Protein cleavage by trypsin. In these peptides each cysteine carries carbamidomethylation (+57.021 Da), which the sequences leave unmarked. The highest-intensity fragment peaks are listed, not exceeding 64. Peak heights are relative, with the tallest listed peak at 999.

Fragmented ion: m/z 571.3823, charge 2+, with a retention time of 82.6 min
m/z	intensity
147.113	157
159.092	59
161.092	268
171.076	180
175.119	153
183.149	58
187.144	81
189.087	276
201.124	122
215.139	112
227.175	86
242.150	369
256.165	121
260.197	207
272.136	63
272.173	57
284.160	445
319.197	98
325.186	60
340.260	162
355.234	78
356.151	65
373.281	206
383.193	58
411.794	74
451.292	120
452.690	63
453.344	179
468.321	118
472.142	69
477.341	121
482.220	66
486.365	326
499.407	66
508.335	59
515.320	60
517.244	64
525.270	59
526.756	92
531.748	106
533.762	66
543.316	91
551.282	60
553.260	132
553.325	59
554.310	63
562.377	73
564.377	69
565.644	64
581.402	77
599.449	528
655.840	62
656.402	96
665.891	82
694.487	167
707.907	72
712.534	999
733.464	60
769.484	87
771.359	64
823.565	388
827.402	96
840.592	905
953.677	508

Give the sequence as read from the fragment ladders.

The precursor at m/z 571.3823 with charge 2+ has a neutral mass of 1140.750 Da.

y series, C-terminal end first, starting from the mass of water plus a proton (19.018):
y1 147.113: +128.095 = K
y2 260.197: +113.084 = L/I
y3 373.281: +113.084 = L/I
y4 486.365: +113.084 = L/I
y5 599.449: +113.084 = L/I
y6 712.534: +113.085 = L/I
y7 840.592: +128.058 = Q
y8 953.677: +113.085 = L/I
Gap between the last y ion and the whole peptide (MH+): 188.08 = a gap (could be G + M, or S + T, in either order)

Starting from a proton (1.007), the b series reads from the N-terminus:
b2 189.087: +188.080 = a gap (could be G + M, or S + T, in either order)
b ion 543.316: +354.229 = a stretch that the mass alone does not identify
b ion 656.402: +113.086 = L/I
b ion 769.484: +113.082 = L/I
Subtract the last b ion from the whole peptide (MH+, less water): 354.26 = a stretch that the mass alone does not identify

Putting the steps together: (188.080 Da)LQLLLLLK. This is not a full sequence. Any L could be I.

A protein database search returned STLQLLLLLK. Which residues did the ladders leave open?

Gap 188.080 -> ST (188.080)
Peptide mass: 1140.748 Da (calculated).

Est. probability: 0.99
Peak annotations: 147.113 (y1) | 260.197 (y2) | 373.281 (y3) | 486.365 (y4) | 599.449 (y5) | 712.534 (y6) | 840.592 (y7) | 953.677 (y8) | 477.341 (y8^2+) | 189.087 (b2) | 543.316 (b5) | 656.402 (b6) | 769.484 (b7) | 823.565 (y7-NH3) | 171.076 (b2-H2O) | 284.160 (b3-H2O) | 161.092 (a2) | 515.320 (a5) | 562.377 (parent-H2O^2+) | 187.144 (int TL-CO) | 215.139 (int TL) | 227.175 (int LL) | 242.150 (int LQ) | 340.260 (int LLL) | 355.234 (int LQL) | 453.344 (int LLLL) | 468.321 (int LQLL)